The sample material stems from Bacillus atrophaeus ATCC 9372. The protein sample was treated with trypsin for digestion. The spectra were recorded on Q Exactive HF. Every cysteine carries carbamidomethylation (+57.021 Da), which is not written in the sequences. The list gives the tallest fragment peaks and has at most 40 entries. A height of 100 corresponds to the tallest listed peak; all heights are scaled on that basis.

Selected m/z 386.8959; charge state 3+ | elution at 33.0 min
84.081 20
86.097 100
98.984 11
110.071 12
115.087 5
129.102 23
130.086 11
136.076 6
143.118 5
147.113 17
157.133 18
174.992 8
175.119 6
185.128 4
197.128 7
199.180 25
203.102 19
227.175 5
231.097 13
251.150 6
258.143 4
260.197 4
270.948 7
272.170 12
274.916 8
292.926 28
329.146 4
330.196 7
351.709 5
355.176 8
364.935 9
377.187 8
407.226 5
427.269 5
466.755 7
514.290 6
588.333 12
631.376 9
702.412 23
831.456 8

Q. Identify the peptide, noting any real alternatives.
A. LLTEAGAKVEK (near certain)

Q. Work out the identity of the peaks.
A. 84.081 (K-NH3 immonium); 86.097 (L/I immonium); 129.102 (y1-H2O); 130.086 (y1-NH3); 147.113 (y1); 199.180 (a2); 203.102 (internal TE-CO); 227.175 (b2); 231.097 (internal TE); 258.143 (y2-H2O); 329.146 (internal EAGA); 351.709 (y7(2+)); 407.226 (y8-H2O(2+)); 466.755 (y9(2+)); 514.290 (y10-H2O(2+)); 631.376 (y6); 702.412 (y7); 831.456 (y8)

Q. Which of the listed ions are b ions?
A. b2.

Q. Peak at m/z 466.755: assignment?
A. Ion: y9(2+). m/z: 466.755. Corresponds to the last 9 residues (TEAGAKVEK), charge 2+.

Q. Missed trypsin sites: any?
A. Cleavage did not occur after K8; the total is 1.